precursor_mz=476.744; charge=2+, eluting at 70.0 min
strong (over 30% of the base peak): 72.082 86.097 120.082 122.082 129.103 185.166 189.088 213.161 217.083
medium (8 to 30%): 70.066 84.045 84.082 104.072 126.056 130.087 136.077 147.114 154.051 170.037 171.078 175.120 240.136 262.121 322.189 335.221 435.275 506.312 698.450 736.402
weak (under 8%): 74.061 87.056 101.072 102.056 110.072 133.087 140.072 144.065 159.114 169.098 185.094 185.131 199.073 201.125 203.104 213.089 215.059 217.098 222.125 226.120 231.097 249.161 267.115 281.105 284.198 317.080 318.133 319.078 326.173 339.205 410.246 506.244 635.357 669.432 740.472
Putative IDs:
- SETEALFR, firm
PTMs: none; Monoisotopic mass: 951.4662 Da; Source protein: TEP1-F (A0A4D5RH81); Taxon: Ixodes scapularis; Precursor neutral mass: 951.473 Da
Annotation: imm T (74.061); imm E-H2O (84.045); imm L/I (86.097); imm E (102.056); imm F (120.082); y1 (175.120); a2 (189.088); b2-H2O (199.073); b2 (217.083); b3 (318.133); y2 (322.189); y3 (435.275); y4 (506.312); y5 (635.357); y6 (736.402)

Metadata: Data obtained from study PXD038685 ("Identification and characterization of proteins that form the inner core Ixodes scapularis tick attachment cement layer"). The study's record names Ixodes scapularis and Oryctolagus cuniculus. Conditions of this sample: extract: urea protein extract, trypsin digest. The proteins underwent trypsin digestion. Note that the instrument was Q Exactive HF.